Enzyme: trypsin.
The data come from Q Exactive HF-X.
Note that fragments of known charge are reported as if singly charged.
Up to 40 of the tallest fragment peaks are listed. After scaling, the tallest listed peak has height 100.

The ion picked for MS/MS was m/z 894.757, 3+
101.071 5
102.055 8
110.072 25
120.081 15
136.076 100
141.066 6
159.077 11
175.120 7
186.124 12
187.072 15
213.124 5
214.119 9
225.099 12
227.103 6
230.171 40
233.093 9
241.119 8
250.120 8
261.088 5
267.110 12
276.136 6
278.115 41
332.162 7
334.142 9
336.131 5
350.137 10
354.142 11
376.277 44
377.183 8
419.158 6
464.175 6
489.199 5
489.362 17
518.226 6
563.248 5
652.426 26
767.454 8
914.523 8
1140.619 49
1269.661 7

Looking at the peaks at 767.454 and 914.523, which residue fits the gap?
The spacing of 147.069 matches phenylalanine (F), whose residue mass is 147.068.

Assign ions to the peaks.
376.277: y1+
489.362: y2+
652.426: y3+
767.454: y4+
914.523: y5+
1140.619: y7+
1269.661: y8+
187.072: b2+
350.137: b3+
464.175: b4+
563.248: b5+
159.077: a2+
186.124: int(NV-CO)
214.119: int(NV)
225.099: int(SH)
227.103: int(EP)
250.120: int(YN-CO)
267.110: int(HE)
276.136: int(FQ)
278.115: int(YN)
336.131: int(SHE-H2O)
354.142: int(SHE)
377.183: int(YNV)
489.199: int(PEFD)
101.071: immonium Q
102.055: immonium E
110.072: immonium H
120.081: immonium F
136.076: immonium Y
230.171: cleaved tag

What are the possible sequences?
{"GEYNVYSTFQSHEPEFDYLK[TMT6plex]": "99%"}

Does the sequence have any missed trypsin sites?
Zero missed sites.

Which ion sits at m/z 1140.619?
mz=1140.619; ion=y7+; description=the last 7 residues (PEFDYLK), charge 1+

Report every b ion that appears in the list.
b2, b3, b4 and b5.